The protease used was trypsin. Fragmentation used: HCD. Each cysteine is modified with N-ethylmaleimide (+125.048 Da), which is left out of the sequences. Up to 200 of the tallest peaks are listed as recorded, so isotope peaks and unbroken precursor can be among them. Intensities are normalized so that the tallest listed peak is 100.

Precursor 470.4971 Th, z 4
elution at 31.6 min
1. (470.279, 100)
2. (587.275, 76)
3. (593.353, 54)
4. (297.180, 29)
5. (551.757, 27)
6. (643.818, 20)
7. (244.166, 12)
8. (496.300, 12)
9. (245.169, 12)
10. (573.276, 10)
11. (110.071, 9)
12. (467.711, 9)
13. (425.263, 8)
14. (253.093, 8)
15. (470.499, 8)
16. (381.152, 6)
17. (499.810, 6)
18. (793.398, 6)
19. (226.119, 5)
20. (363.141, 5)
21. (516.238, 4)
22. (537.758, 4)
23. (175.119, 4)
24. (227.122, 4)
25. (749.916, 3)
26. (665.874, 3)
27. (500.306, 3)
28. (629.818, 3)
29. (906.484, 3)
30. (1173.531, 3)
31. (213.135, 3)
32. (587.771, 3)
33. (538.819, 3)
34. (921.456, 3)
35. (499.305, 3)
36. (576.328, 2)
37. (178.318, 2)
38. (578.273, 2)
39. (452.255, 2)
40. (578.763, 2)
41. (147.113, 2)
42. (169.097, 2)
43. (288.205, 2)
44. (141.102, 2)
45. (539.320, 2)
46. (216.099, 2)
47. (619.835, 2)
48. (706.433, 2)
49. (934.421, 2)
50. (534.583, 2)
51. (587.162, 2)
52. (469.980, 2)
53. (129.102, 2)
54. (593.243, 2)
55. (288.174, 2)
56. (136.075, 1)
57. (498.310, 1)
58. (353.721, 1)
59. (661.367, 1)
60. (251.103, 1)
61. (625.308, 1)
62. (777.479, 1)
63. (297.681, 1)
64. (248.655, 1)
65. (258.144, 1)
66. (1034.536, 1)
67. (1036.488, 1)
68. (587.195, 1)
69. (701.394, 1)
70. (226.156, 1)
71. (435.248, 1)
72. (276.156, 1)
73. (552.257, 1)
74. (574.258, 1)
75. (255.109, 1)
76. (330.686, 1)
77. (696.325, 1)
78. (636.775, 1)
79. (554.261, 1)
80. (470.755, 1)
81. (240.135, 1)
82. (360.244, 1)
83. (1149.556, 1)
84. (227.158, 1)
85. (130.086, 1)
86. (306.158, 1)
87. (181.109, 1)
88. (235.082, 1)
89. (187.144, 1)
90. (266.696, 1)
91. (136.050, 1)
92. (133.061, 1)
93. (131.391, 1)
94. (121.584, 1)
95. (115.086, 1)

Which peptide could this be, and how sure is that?
HDQPAGGRDPAALPAHLR
Confidence: 99%

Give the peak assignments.
y1+	175.119
y2+	288.205
y3+	425.263
y3++	213.135
y4+	496.300
y4++	248.655
y5+	593.353
y5++	297.180
y6+	706.433
y6++	353.721
y7+	777.479
y13++	665.874
y14++	701.394
y15++	749.916
b2+	253.093
b3+	381.152
b9+	934.421
b9++	467.711
b10++	516.238
b11++	551.757
b12+	1173.531
b12++	587.275
b13++	643.818
y5-NH3+	576.328
b2-H2O+	235.082
b3-H2O+	363.141
b12-H2O++	578.273
b12-NH3++	578.763
p++++	470.499
int. PA-CO	141.102
int. PA	169.097
int. QP	226.119
int. PAA	240.135
int. PAH	306.158
immonium H	110.071
y5++ isotope	297.681
b11++ isotope	552.257
b12++ isotope	587.771

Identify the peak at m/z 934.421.
m/z 934.421 = b9+; the first 9 residues (HDQPAGGRD), charge 1+.

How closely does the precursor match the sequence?
Calculated m/z: 470.4975; error: -0.8 ppm.

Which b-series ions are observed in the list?
b2, b3, b9, b10, b11, b12 and b13.

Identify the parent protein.
non-specific serine/threonine protein kinase (FGENESH: predicted gene_6.197, A0A0K3CCE8, Rhodotorula toruloides), residues 91 to 108; the same sequence is also encoded elsewhere (other genes: 1).